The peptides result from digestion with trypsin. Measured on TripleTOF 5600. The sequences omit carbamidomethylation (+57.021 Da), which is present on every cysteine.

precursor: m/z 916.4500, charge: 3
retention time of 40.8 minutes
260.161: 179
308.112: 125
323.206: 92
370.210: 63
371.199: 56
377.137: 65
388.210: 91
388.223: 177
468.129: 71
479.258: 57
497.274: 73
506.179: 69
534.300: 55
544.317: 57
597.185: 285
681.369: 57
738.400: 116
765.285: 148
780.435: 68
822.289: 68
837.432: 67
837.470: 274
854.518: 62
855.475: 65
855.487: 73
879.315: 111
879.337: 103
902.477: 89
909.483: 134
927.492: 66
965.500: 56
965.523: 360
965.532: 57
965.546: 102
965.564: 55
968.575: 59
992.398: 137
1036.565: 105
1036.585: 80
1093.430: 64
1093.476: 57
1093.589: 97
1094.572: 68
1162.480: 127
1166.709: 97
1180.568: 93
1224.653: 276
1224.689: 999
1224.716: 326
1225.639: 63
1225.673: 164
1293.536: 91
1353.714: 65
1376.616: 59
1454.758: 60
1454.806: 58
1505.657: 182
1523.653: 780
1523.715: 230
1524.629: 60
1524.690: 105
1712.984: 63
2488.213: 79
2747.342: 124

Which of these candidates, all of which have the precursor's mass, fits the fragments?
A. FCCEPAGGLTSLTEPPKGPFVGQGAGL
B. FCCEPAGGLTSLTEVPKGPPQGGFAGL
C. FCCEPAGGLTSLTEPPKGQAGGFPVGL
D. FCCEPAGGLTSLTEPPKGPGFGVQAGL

D

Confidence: 99%
Fragment annotation: {"260.161": "y3", "308.112": "b2", "323.206": "int(PPK)", "370.210": "y4-H2O", "371.199": "y4-NH3", "388.223": "y4", "468.129": "b3", "497.274": "int(PAGGLT)", "544.317": "y6", "597.185": "b4", "822.289": "b7", "879.315": "b8", "902.477": "y10", "992.398": "b9", "1093.430": "b10", "1162.480": "b11-H2O", "1180.568": "b23^2", "1224.689": "y13", "1293.536": "b12", "1353.714": "y14", "1376.616": "b13-H2O", "1454.758": "y15", "1505.657": "b14-H2O", "1523.653": "b14", "2488.213": "b24"}